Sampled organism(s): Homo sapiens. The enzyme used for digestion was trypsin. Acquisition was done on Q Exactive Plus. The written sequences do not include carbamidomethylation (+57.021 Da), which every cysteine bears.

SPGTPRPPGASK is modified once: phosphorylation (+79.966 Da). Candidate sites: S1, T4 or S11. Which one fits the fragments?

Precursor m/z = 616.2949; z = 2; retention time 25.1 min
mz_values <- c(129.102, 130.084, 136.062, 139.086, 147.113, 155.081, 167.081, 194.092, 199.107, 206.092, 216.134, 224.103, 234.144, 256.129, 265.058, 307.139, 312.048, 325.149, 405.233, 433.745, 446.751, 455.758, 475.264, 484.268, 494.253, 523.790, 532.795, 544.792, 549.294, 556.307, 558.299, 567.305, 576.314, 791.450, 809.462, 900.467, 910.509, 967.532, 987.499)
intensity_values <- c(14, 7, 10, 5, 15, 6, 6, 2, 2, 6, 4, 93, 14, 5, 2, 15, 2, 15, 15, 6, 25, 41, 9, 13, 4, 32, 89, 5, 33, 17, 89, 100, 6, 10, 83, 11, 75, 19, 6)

Site assignment: S1 (S(+79.97)PGTPRPPGASK). Evidence: y9++ at 455.758, y11++ at 532.795 and y9 at 910.509. Fits S1. Does not fit T4. For y11++ at 532.795, y8 at 809.462 and y9 at 910.509, S1 gives a match and placement on S11 gives none.

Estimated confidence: secure
Peak annotations: 147.113 y1; 234.144 y2; 556.307 y6; 809.462 y8; 405.233 y8++; 910.509 y9; 455.758 y9++; 967.532 y10; 484.268 y10++; 532.795 y11++; 265.058 b2; 129.102 y1-H2O; 130.084 y1-NH3; 216.134 y2-H2O; 791.450 y8-H2O; 446.751 y9-H2O++; 475.264 y10-H2O++; 523.790 y11-H2O++; 167.081 b2-H3PO4; 224.103 b3-H3PO4; 325.149 b4-H3PO4; 900.467 b10-H3PO4; 987.499 b11-H3PO4; 494.253 b11-H3PO4++; 567.305 p-H3PO4++; 155.081 internal PG; 199.107 internal TP; 256.129 internal PGT